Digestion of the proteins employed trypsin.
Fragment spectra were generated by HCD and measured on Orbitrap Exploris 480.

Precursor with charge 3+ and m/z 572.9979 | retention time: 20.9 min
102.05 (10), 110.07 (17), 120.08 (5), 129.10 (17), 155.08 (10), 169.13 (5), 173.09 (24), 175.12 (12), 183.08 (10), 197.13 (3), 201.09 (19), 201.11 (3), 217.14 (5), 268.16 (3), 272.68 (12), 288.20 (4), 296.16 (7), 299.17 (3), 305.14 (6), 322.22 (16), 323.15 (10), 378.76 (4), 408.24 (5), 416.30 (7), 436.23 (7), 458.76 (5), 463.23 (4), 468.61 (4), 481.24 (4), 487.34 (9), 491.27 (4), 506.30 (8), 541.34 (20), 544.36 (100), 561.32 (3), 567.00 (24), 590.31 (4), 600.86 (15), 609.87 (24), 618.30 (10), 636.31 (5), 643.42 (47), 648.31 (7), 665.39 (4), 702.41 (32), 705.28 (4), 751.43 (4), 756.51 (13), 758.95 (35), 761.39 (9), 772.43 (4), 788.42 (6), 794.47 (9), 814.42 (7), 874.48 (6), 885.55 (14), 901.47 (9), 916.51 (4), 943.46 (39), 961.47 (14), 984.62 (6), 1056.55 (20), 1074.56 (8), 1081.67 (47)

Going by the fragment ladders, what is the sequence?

For precursor m/z 572.9979 and charge 3+: neutral mass 1715.972 Da.

y series read C-terminus first; origin at water plus a proton (19.018):
y1 175.12: +156.10 = R
y2 288.20: +113.08 = L/I
y3 416.30: +128.10 = K
y4 487.34: +71.04 = A
y5 544.36: +57.02 = G
y6 643.42: +99.06 = V
y7 756.51: +113.09 = L/I
y8 885.55: +129.04 = E
y9 984.62: +99.07 = V
y10 1081.67: +97.05 = P
Gap between the last y ion and the whole peptide (MH+): 635.31 = a gap of unknown composition

b series, read from the N-terminus, starting from a proton (1.007):
b2 201.09: +200.08 = a gap (could be A + E, in either order)
b? 636.31: +435.22 = a gap of unknown composition
b? 961.47: +325.16 = a gap of unknown composition
b? 1074.56: +113.09 = L/I

Partial sequence: [gap 200.08][gap 435.22]PVELVGAKLR. I and L are not distinguished.

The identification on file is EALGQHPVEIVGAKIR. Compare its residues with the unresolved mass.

200.08 Da is EA, whose residues add up to 200.080.
435.22 Da is LGQH, whose residues add up to 435.223.
Calculated mass 1715.968 Da; observed 1715.972 Da.

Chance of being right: 99%
Fragment assignments: a1 (102.05); imm. H (110.07); int PV-CO (169.13); a2 (173.09); y1 (175.12); b2-H2O (183.08); int PV (197.13); b2 (201.09); y5^2 (272.68); y2 (288.20); b3-H2O (296.16); int LGQ (299.17); y6^2 (322.22); int GQH (323.15); y7^2 (378.76); y3 (416.30); int LGQH (436.23); int HPVE (463.23); y13^3 (468.61); b9^2 (481.24); y4 (487.34); y14^3 (506.30); y10^2 (541.34); y5 (544.36); precursor-H2O^3 (567.00); y11-H2O^2 (600.86); y11^2 (609.87); b6-H2O (618.30); b6 (636.31); y6 (643.42); y12-NH3^2 (665.39); y13^2 (702.41); y7 (756.51); y14^2 (758.95); y15^2 (794.47); b8-H2O (814.42); y8 (885.55); b9-H2O (943.46); b9 (961.47); y9 (984.62); b10-H2O (1056.55); b10 (1074.56); y10 (1081.67)